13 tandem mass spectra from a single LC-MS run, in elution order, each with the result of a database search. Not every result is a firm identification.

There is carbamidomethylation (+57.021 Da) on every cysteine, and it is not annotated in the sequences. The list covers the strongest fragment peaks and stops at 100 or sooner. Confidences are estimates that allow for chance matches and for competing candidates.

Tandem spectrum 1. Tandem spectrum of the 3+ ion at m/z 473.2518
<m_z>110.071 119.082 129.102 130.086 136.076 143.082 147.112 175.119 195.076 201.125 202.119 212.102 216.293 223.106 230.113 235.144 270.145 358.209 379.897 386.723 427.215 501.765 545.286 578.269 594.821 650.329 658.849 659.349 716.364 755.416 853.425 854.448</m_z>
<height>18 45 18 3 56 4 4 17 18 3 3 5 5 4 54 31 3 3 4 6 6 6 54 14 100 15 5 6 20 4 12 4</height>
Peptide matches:
  TQVSTQ[+0.9840]AEQLRR (confidence 0.95)
PTMs: deamidation on Q6; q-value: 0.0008; Organism: Homo sapiens; Order not shown by the fragments: T5-Q6, A7-R11
Fragment matches:
175.119 → y1
202.119 → a2
212.102 → b2-H2O
230.113 → b2
386.723 → y6²⁺
501.765 → y8²⁺
545.286 → y9²⁺
594.821 → y10²⁺
658.849 → y11²⁺
659.349 → y11²⁺+i
755.416 → y6-NH3

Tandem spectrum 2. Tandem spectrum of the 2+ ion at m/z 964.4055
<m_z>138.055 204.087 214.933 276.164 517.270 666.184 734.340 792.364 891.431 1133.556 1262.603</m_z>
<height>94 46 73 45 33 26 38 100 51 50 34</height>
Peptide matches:
  SCCEEQ[+0.9840]NKVNCLQ[+0.9840]TR (confidence 0.65)
  SCCEEQ[+0.9840]NKVN[+0.9840]CLQTR (confidence 0.15)
Fragment matches, assuming the first:
276.164 → y2
666.184 → b5
792.364 → y6
891.431 → y7
1133.556 → y9
1262.603 → y10

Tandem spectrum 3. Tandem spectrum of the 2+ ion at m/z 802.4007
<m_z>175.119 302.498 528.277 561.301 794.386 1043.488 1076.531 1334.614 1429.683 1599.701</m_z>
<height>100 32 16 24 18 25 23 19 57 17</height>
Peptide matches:
  IREEGTDLEVTAN[+0.9840]R (confidence 0.90)
PTMs: deamidation on N13; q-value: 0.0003; Organism: Homo sapiens; Order not shown by the fragments: I1-R2, G5-E9, V10-N13
Fragment matches:
175.119 → y1
528.277 → b4
561.301 → y5
1043.488 → b9
1076.531 → y10
1334.614 → y12
1429.683 → b13

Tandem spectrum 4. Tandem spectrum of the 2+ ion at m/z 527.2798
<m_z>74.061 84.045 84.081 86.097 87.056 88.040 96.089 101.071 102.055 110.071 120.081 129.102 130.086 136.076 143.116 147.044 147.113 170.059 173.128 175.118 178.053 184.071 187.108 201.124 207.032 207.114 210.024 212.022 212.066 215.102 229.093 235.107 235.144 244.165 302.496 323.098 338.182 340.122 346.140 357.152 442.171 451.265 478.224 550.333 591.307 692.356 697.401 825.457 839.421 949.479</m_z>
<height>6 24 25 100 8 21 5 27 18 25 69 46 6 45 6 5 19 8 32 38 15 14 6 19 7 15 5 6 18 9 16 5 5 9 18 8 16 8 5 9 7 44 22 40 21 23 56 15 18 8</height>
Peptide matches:
  NNQFVLYR (confidence 0.99)
PTMs: none; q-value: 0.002; Organism: Homo sapiens; Termini: one end was not made by the enzyme; Order not shown by the fragments: none
Fragment matches:
84.045 → imm. Q-NH3
86.097 → imm. L/I
87.056 → a1
101.071 → imm. Q
120.081 → imm. F
136.076 → imm. Y
175.118 → y1
212.066 → b2-NH3
229.093 → b2
338.182 → y2
340.122 → b3-NH3
357.152 → b3
451.265 → y3
550.333 → y4
697.401 → y5
825.457 → y6

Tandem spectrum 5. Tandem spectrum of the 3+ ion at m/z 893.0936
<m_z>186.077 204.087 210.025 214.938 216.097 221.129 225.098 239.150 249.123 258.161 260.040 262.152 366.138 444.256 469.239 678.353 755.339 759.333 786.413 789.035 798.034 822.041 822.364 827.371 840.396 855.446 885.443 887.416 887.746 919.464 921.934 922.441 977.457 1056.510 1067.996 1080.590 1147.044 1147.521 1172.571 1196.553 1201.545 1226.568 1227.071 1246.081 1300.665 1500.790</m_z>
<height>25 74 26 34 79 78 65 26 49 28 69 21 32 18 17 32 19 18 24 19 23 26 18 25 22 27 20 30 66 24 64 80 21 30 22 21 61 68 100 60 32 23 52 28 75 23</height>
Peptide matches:
  QPRDPPFM[+15.9949]ASDQMARVFADVHSR selected as M+3 (confidence 0.20)
  QPRDPPFMASDQM[+15.9949]ARVFADVHSR selected as M+3 (confidence 0.10)
Fragment matches, assuming the first:
249.123 → b4²⁺
262.152 → y2
759.333 → b13²⁺
922.441 → b16²⁺
1056.510 → b9
1147.044 → y20²⁺

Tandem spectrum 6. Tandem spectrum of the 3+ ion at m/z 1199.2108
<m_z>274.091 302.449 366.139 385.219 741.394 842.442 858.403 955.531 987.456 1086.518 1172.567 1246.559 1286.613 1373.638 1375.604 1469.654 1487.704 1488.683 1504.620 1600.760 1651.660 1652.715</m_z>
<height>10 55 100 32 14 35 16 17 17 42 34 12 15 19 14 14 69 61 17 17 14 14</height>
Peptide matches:
  VLNCDKQEVCEEFSQQLNSNGCITQ[+0.9840]QVHTK selected as M+1 (confidence 0.45)
  VLNCDKQEVCEEFSQ[+0.9840]QLNSNGCITQ[+0.9840]QVHTK (confidence 0.10)
  VLNCDKQEVCEEFSQ[+0.9840]QLNSNGCITQQ[+0.9840]VHTK (confidence 0.10)
  VLNCDKQEVCEEFSQQ[+0.9840]LNSNGCITQ[+0.9840]QVHTK (confidence 0.05)
Fragment matches, assuming the first:
385.219 → y3
741.394 → y6
842.442 → y7
858.403 → b7
955.531 → y8
987.456 → b8
1086.518 → b9
1172.567 → y10
1246.559 → b10
1286.613 → y11
1373.638 → y12
1375.604 → b11
1469.654 → y13-H2O
1487.704 → y13
1488.683 → y25-NH3²⁺
1504.620 → b12
1600.760 → y14

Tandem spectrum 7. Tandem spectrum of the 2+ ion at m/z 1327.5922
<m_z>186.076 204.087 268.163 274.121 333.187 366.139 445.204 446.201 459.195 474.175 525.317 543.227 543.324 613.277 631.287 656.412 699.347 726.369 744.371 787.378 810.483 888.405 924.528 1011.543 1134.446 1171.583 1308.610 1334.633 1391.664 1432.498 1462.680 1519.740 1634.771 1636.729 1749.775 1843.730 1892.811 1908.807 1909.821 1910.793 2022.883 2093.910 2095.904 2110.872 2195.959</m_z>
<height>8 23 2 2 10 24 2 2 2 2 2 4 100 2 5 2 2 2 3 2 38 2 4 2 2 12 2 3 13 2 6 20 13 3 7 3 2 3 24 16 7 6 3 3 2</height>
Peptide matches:
  WSGQTAICDN[+0.9840]GAGYCSNPGIPIGTR selected as M+1 (confidence 0.90)
PTMs: deamidation on N10; Organism: Homo sapiens; Order not shown by the fragments: W1-S2, G3-Q4, G11-A12, P18-G19, P21-I22, G23-R25
Fragment matches:
268.163 → internal PGI
274.121 → b2
333.187 → y3
459.195 → b4
525.317 → y5-H2O
543.227 → b5-NH3
543.324 → y5
613.277 → b6-H2O
631.287 → b6
656.412 → y6
726.369 → b7-H2O
744.371 → b7
810.483 → y8
924.528 → y9
1011.543 → y10
1134.446 → b10
1171.583 → y11
1334.633 → y12
1391.664 → y13
1519.740 → y15
1634.771 → y16
1749.775 → y17
1843.730 → b17
1892.811 → y18-NH3
1909.821 → y18
2022.883 → y19
2093.910 → y20
2110.872 → b20

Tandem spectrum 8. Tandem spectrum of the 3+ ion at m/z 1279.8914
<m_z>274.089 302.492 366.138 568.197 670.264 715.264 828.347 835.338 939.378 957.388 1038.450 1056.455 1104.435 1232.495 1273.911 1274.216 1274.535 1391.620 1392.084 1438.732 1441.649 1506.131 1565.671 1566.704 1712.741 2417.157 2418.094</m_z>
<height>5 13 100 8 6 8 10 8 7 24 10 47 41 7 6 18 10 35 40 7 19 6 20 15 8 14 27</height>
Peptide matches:
  EGDHEFLEVPEAQEDVEATFPVHQPGN[+0.9840]YSCSYR (confidence 0.85)
PTMs: deamidation on N27; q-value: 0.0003; Organism: Homo sapiens; Order not shown by the fragments: E1-E5, P10-T19, P21-H23, P25-N27, Y28-R33
Fragment matches:
568.197 → b5
670.264 → internal PEAQED
715.264 → b6
828.347 → b7
835.338 → y6
939.378 → b8-H2O
957.388 → b8
1038.450 → b9-H2O
1056.455 → b9
1104.435 → y9
1232.495 → y10
1274.216 → prec-NH3³⁺
1565.671 → y13
1712.741 → y14

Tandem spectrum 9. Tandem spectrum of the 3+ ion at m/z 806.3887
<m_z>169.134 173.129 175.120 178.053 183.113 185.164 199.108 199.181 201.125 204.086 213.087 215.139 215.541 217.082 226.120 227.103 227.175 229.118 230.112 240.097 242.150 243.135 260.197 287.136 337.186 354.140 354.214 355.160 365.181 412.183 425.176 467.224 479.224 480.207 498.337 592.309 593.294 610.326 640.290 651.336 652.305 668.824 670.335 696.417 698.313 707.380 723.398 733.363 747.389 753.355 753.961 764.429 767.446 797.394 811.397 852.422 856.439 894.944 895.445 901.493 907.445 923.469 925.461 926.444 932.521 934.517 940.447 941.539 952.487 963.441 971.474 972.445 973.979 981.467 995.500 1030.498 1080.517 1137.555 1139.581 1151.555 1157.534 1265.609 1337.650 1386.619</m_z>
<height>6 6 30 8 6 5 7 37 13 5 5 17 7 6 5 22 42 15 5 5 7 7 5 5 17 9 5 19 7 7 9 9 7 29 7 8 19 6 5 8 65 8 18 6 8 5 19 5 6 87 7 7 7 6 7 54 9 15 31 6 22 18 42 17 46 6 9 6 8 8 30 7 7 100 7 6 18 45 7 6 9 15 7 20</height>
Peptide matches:
  Q[+0.9840]GPVNLLSDPEQGVEVTGQYER selected as M+1 (confidence 0.85)
PTMs: deamidation on Q1; Organism: Homo sapiens; Order not shown by the fragments: Q1-L6, S8-D9, P10-E11, G18-Q19, Y20-E21
Fragment matches:
173.129 → internal LS-CO
175.120 → y1
183.113 → internal LS-H2O
199.108 → internal PE-CO
199.181 → internal LL-CO
201.125 → internal LS
213.087 → internal DP
227.103 → internal PE
227.175 → internal LL
229.118 → internal VE
287.136 → y2-NH3
355.160 → internal PEQ
365.181 → b4-H2O
412.183 → internal PEQG
467.224 → y3
479.224 → b5-H2O
480.207 → b5-NH3
592.309 → b6-H2O
593.294 → b6-NH3
610.326 → b6
640.290 → internal PEQGVE
652.305 → y5
723.398 → b7
753.355 → y6
852.422 → y7
907.445 → b9-H2O
925.461 → b9
963.441 → y8-H2O
981.467 → y8
1080.517 → y9
1137.555 → y10
1151.555 → b11
1265.609 → y11

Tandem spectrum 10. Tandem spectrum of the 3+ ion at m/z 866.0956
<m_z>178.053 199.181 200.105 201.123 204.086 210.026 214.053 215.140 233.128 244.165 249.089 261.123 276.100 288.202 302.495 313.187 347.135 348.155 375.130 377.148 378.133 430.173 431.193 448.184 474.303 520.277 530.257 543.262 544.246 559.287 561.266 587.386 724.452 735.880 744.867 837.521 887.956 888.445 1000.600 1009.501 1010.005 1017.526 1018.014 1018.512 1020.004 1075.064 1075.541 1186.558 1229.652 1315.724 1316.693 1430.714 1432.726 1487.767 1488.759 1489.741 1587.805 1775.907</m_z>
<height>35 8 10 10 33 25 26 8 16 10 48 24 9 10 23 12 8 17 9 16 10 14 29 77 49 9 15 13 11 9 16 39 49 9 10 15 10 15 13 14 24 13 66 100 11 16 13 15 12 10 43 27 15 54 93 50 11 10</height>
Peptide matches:
  TM[+15.9949]QALPYSTVGN[+0.9840]SNN[+0.9840]YLHLSVLR (confidence 0.55)
  TM[+15.9949]QALPYSTVGN[+0.9840]SN[+0.9840]NYLHLSVLR (confidence 0.40)
Organism: Homo sapiens
Fragment matches, assuming the first:
201.123 → internal TV
233.128 → internal PY-CO
249.089 → b2
261.123 → internal PY
276.100 → internal M[+15.9949]Q
288.202 → y2
313.187 → internal QAL
347.135 → internal M[+15.9949]QA
348.155 → internal PYS
377.148 → b3
430.173 → b4-H2O
448.184 → b4
474.303 → y4
543.262 → b5-H2O
544.246 → b5-NH3
561.266 → b5
587.386 → y5
724.452 → y6
735.880 → y13-H2O²⁺
744.867 → y13²⁺
837.521 → y7
888.445 → y16²⁺
1000.600 → y8
1009.501 → y18-H2O²⁺
1010.005 → y18-NH3²⁺
1018.512 → y18²⁺
1075.064 → y19²⁺
1229.652 → y10
1316.693 → y11
1488.759 → y13
1587.805 → y14
1775.907 → y16

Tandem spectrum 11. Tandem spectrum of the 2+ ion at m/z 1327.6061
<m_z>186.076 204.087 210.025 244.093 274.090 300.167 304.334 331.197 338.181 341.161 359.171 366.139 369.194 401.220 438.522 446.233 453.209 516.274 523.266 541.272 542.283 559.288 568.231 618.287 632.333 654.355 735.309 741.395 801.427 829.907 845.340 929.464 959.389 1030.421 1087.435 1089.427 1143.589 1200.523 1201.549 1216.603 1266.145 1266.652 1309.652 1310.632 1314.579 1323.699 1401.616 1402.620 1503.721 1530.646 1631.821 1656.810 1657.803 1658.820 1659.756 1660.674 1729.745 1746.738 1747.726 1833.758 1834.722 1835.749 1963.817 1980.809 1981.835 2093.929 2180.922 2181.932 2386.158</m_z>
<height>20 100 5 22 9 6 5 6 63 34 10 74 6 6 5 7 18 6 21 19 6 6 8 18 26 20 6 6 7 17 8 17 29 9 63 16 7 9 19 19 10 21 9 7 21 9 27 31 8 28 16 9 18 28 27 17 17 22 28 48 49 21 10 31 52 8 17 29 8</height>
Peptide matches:
  ATWLSLFSSEESNLGANNYDDYR selected as M+2 (confidence 0.99)
PTMs: none; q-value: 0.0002; Organism: Homo sapiens; Order not shown by the fragments: A1-W3, S9-E10, N18-Y19, Y22-R23
Fragment matches:
338.181 → y2
341.161 → b3-H2O
359.171 → b3
401.220 → internal TWL
453.209 → y3
541.272 → b5-H2O
559.288 → b5
568.231 → y4
654.355 → b6-H2O
801.427 → b7-H2O
845.340 → y6
959.389 → y7
1030.421 → y8
1087.435 → y9
1200.523 → y10
1314.579 → y11
1401.616 → y12
1402.620 → y12+i
1530.646 → y13
1746.738 → y15
1833.758 → y16
1963.817 → y17-NH3
1980.809 → y17
2093.929 → y18
2180.922 → y19
2181.932 → b20-H2O

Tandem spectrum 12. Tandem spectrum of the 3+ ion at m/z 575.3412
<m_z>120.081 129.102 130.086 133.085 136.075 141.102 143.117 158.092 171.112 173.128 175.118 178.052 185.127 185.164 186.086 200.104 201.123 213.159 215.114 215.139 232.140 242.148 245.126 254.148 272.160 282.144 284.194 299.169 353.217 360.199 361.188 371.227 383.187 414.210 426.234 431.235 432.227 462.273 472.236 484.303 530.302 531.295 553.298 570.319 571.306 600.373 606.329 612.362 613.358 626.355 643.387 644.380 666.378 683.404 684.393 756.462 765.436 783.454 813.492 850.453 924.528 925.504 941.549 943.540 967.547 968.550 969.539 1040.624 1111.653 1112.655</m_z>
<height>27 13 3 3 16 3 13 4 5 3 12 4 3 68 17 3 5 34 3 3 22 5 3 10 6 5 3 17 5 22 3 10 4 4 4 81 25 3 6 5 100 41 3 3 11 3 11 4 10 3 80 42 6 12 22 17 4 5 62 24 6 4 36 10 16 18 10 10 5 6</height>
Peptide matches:
  VLSALQ[+0.9840]AVQGLLVAQGR (confidence 0.98)
PTMs: deamidation on Q6; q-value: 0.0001; Organism: Homo sapiens; Order not shown by the fragments: V1-L2, S3-A4, L5-Q6
Fragment matches:
143.117 → internal AV-CO
158.092 → y1-NH3
171.112 → internal AV
173.128 → internal LS-CO
175.118 → y1
185.127 → internal AL
185.164 → a2
186.086 → internal QG
200.104 → internal AQ
201.123 → internal LS
213.159 → b2
215.114 → y2-NH3
232.140 → y2
254.148 → internal LSA-H2O
272.160 → internal LSA
284.194 → internal GLL
299.169 → internal AVQ
353.217 → b4-H2O
360.199 → y3
371.227 → b4
414.210 → y4-NH3
431.235 → y4
530.302 → y5
613.358 → b6
626.355 → y6-NH3
643.387 → y6
666.378 → b7-H2O
684.393 → b7
756.462 → y7
783.454 → b8
813.492 → y8
924.528 → y9-NH3
941.549 → y9
1040.624 → y10
1111.653 → y11
1112.655 → y11+i

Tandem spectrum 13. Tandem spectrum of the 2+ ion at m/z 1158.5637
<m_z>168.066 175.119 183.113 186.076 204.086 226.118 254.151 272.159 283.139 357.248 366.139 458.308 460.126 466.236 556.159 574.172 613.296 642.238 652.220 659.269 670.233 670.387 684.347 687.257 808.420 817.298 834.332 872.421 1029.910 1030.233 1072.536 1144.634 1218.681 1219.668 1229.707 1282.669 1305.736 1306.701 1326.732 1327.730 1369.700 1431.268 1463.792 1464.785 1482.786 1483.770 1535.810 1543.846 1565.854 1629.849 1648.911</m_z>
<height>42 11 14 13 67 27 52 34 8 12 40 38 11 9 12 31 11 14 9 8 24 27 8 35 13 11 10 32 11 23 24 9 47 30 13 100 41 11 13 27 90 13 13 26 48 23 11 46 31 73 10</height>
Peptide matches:
  NN[+0.9840]N[+0.9840]DNIFLSPLSISTAFAM[+15.9949]TK (confidence 0.50)
  N[+0.9840]N[+0.9840]NDNIFLSPLSISTAFAM[+15.9949]TK (confidence 0.20)
  NN[+0.9840]NDN[+0.9840]IFLSPLSISTAFAM[+15.9949]TK (confidence 0.10)
  N[+0.9840]NN[+0.9840]DNIFLSPLSISTAFAM[+15.9949]TK (confidence 0.10)
Organism: Bos taurus
Fragment matches, assuming the first:
460.126 → b4
466.236 → y4
556.159 → b5-H2O
574.172 → b5
613.296 → y5
670.233 → b6-NH3
684.347 → y6
687.257 → b6
808.420 → y8-CH4SO
817.298 → b7-NH3
834.332 → b7
872.421 → y8
1072.536 → y10
1282.669 → y12
1369.700 → y13
1464.785 → y14-H2O
1482.786 → y14
1565.854 → y15-CH4SO
1629.849 → y15

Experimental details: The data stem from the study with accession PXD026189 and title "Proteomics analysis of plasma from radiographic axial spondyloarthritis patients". This one is from Homo sapiens. The proteins underwent trypsin digestion. Spectra from Q Exactive HF.